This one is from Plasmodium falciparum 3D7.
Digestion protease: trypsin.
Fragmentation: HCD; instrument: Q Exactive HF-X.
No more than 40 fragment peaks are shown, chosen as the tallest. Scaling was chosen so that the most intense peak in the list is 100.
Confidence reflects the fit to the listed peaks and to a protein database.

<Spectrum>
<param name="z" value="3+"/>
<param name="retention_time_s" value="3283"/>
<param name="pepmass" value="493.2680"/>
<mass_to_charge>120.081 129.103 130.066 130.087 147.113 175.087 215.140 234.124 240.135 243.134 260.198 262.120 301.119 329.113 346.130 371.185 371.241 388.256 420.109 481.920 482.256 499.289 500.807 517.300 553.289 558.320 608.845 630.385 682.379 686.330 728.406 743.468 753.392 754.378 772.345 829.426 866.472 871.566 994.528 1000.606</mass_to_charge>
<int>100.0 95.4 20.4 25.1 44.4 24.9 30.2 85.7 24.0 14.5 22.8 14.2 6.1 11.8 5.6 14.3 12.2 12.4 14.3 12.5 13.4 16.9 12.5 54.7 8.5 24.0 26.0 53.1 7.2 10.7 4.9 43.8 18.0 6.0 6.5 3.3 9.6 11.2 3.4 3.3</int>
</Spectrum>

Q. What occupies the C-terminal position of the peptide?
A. K = lysine.

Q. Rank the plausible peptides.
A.
- NFTDEKLIEQLK (prob. 99%)

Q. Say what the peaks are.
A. 147.113 [y1] | 260.198 [y2] | 388.256 [y3] | 517.300 [y4] | 630.385 [y5] | 743.468 [y6] | 871.566 [y7] | 1000.606 [y8] | 500.807 [y8^2] | 558.320 [y9^2] | 608.845 [y10^2] | 682.379 [y11^2] | 262.120 [b2] | 129.103 [y1-18] | 130.087 [y1-17] | 499.289 [y4-18] | 234.124 [a2] | 215.140 [internal IE-28] | 243.134 [internal IE] | 120.081 [F immonium]

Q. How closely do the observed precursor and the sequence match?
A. Expected m/z 493.2681; deviation -0.2 ppm.

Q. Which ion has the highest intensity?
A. The ion observed at m/z 120.081 is F immonium. It represents the immonium ion of phenylalanine.

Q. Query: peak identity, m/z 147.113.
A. The ion y1 gives the peak at m/z 147.113; it corresponds to the last residue (K), charge 1+.

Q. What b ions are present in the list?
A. b2.